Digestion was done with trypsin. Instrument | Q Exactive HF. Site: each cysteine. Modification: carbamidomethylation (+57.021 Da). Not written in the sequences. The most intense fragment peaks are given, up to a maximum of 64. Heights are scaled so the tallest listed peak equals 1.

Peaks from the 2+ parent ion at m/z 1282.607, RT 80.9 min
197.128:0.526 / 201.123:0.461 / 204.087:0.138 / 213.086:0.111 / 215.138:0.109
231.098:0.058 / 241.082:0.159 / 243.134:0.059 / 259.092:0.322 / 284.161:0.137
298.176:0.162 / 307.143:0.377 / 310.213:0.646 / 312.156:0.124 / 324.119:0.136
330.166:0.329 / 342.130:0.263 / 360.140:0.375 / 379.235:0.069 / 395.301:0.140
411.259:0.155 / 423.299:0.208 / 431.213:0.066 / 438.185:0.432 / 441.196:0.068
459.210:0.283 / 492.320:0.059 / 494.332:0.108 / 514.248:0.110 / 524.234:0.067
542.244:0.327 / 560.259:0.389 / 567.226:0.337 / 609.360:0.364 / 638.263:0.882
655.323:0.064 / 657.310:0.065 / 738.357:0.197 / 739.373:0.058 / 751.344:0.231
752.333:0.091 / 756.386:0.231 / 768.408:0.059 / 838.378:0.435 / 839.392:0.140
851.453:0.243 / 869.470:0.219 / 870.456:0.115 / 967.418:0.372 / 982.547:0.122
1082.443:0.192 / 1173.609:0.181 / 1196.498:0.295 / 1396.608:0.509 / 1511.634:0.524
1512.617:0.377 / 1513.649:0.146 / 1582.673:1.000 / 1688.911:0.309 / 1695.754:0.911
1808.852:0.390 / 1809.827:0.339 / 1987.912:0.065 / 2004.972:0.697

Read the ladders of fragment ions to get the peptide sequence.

Precursor m/z 1282.607, charge 2+, neutral mass 2563.199 Da.

The y series goes from the C-terminus, and its starting value is water plus a proton (19.018):
y2 307.143: +288.125 = maybe C(+57.02) + K; order not shown
y3 438.185: +131.042 = M
y4 567.226: +129.041 = E
y5 638.263: +71.037 = A
y6 751.344: +113.081 = L/I
y7 838.378: +87.034 = S
y8 967.418: +129.040 = E
y9 1082.443: +115.025 = D
y10 1196.498: +114.055 = N
y12 1396.608: +200.110 = maybe L/I + S, or T + V; order not shown
y13 1511.634: +115.026 = D
y14 1582.673: +71.039 = A
y15 1695.754: +113.081 = L/I
y16 1808.852: +113.098 = L/I
y18 2004.972: +196.120 = maybe P + V; order not shown
Final y -> MH+: 559.23 = an unassigned stretch

b series, reading in from the N-terminus, initial value a proton (1.007):
b2 201.123: +200.116 = maybe L/I + S, or T + V; order not shown
b3 330.166: +129.043 = E
b4 459.210: +129.044 = E
b5 560.259: +101.049 = T
b6 657.310: +97.051 = P
b7 756.386: +99.076 = V
b8 869.470: +113.084 = L/I
b9 982.547: +113.077 = L/I

That gives [gap 200.116]EETPVLLAD[gap 200.110]NDESLAEM[gap 288.125]; these steps do not settle the rest. Each L may be isoleucine.

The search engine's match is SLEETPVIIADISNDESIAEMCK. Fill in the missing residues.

SL weighs 200.116, for the gap of 200.116.
IS weighs 200.116, for the gap of 200.110.
C[Carbamidomethyl]K weighs 288.126, for the gap of 288.125.
Calculated mass 2563.203 Da; observed 2563.199 Da.

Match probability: 99%
What each peak is: 197.128: internal PV, 201.123: b2, 213.086: internal ET-H2O, 215.138: internal LE-CO, 231.098: internal ET, 241.082: internal EE-H2O, 243.134: internal LE, 259.092: internal EE, 298.176: internal TPV, 307.143: y2, 310.213: internal PVI, 312.156: b3-H2O, 330.166: b3, 342.130: internal EET-H2O, 360.140: internal EET, 411.259: internal TPVI, 423.299: internal PVII, 431.213: a4, 438.185: y3, 441.196: b4-H2O, 459.210: b4, 494.332: internal PVIIA, 542.244: b5-H2O, 560.259: b5, 567.226: y4, 609.360: internal PVIIAD, 638.263: y5, 657.310: b6, 738.357: b7-H2O, 751.344: y6, 756.386: b7, 838.378: y7, 851.453: b8-H2O, 869.470: b8, 967.418: y8, 982.547: b9, 1082.443: y9, 1196.498: y10, 1396.608: y12, 1511.634: y13, 1582.673: y14, 1695.754: y15, 1808.852: y16, 1987.912: y18-NH3, 2004.972: y18